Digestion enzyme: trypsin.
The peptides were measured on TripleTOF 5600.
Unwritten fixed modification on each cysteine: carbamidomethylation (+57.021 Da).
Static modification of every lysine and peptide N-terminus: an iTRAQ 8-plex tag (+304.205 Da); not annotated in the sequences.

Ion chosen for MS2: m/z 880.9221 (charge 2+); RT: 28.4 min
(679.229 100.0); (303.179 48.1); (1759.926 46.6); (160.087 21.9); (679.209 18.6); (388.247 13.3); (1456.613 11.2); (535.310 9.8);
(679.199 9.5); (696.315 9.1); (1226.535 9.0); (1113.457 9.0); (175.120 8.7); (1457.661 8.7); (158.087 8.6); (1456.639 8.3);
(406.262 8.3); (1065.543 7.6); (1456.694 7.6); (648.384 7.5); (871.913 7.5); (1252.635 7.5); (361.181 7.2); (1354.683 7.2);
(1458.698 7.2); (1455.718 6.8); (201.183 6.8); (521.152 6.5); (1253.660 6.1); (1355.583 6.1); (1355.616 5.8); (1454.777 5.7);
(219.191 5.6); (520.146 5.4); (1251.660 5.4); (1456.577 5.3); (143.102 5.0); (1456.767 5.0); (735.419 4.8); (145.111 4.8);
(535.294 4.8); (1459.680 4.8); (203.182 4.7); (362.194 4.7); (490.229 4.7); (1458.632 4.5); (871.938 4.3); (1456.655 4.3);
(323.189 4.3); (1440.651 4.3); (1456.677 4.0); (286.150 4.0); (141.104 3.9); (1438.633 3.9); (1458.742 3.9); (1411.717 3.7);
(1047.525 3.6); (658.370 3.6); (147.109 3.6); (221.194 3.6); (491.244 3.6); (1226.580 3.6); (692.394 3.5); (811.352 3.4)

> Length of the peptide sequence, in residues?
12 residues.

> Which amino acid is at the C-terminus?
It is arginine (R).

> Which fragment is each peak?
175.120: y1; 303.179: y2; 696.315: y5; 811.352: y6; 1113.457: y9; 1226.535: y10; 1355.583: y11; 406.262: b1; 535.310: b2; 648.384: b3; 735.419: b4; 1065.543: b7; 1458.698: b10; 286.150: y2-17; 1047.525: b7-18; 1440.651: b10-18; 871.913: parent-18(2+)

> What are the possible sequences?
{"TELSQSDMFDQR": "99%"}

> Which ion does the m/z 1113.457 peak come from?
The peak at m/z 1113.457 comes from y9, that is, the last 9 residues (SQSDMFDQR), charge 1+.

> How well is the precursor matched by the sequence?
The calculated m/z comes out at 880.9250, for an error of -3.2 ppm.

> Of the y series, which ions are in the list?
y1, y2, y5, y6, y9, y10 and y11.

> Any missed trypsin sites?
It has none.